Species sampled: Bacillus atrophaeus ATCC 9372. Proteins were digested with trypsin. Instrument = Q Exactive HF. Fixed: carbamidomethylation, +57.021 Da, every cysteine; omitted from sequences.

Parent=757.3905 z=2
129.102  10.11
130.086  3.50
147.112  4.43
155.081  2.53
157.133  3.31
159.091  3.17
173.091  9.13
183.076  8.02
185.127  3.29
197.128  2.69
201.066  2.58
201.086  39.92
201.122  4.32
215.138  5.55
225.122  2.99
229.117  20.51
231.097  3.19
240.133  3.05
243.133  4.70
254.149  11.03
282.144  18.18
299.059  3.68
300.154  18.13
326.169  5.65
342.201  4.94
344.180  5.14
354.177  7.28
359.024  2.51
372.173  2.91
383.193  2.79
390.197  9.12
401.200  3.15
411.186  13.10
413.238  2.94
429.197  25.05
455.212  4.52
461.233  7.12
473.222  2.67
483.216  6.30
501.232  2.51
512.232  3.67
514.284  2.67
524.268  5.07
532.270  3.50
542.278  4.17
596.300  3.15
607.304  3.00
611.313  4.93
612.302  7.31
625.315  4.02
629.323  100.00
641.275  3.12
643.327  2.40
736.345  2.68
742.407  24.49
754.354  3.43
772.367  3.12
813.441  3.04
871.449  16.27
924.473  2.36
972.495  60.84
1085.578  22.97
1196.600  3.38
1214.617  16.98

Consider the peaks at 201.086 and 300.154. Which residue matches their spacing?
The interval measures 99.068 and matches valine (V), residue mass 99.068.

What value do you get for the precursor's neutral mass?
1512.766 Da, found by subtracting 1.00728 from the m/z and multiplying the difference by 2.

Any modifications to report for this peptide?
Modifications to report: none.

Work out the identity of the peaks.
{"y1 +K": 147.112, "y3 +NE": 390.197, "y4 +A": 461.233, "y5 +A": 532.270, "y6 +P": 629.323, "y7 +I": 742.407, "y8 +E": 871.449, "y9 +T": 972.495, "y10 +I": 1085.578, "y11 +E": 1214.617, "b2 +EA": 201.086, "b3 +V": 300.154, "b4 +E": 429.197, "b5 +I": 542.278, "b6 +T": 643.327, "b7 +E": 772.367, "y1-H2O": 129.102, "y1-NH3": 130.086, "y6-H2O": 611.313, "y6-NH3": 612.302, "y11-H2O": 1196.600, "b2-H2O": 183.076, "b3-H2O": 282.144, "b4-H2O": 411.186, "b5-H2O": 524.268, "b6-H2O": 625.315, "b7-H2O": 754.354, "a2": 173.091, "a4": 401.200, "a5": 514.284, "IT-H2O internal": 197.128, "VE-CO internal": 201.122, "IT internal": 215.138, "EI-H2O internal": 225.122, "VE internal": 229.117, "TE internal": 231.097, "PAA internal": 240.133, "EI internal": 243.133, "EIT-H2O internal": 326.169, "VEI internal": 342.201, "EIT internal": 344.180, "PAAN internal": 354.177, "AVEI internal": 413.238, "EITE internal": 473.222, "PAANE internal": 483.216}

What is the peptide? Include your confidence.
EAVEITEIPAANEK, firm

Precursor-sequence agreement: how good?
We calculate m/z 757.3909, so the error is -0.5 ppm.